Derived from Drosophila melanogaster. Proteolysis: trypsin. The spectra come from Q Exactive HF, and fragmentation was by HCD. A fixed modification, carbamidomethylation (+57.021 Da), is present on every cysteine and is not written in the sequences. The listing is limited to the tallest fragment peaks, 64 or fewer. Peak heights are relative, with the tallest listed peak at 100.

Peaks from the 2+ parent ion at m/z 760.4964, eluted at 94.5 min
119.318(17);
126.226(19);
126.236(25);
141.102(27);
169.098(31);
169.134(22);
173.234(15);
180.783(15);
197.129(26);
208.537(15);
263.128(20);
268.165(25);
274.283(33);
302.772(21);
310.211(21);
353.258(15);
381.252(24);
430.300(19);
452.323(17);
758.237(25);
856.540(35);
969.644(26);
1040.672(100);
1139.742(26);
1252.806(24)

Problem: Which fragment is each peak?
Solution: a(2) (141.102), b(2) (169.098), internal-PV-CO (169.134), internal-PV (197.129), b(3) (268.165), internal-PVL (310.211), a(4) (353.258), b(4) (381.252), y(4) (430.300), y(8) (856.540), y(9) (969.644), y(10) (1040.672), y(11) (1139.742), y(12) (1252.806)

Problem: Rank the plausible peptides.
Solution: APVLVALALIELGLK
Probability correct: 0.99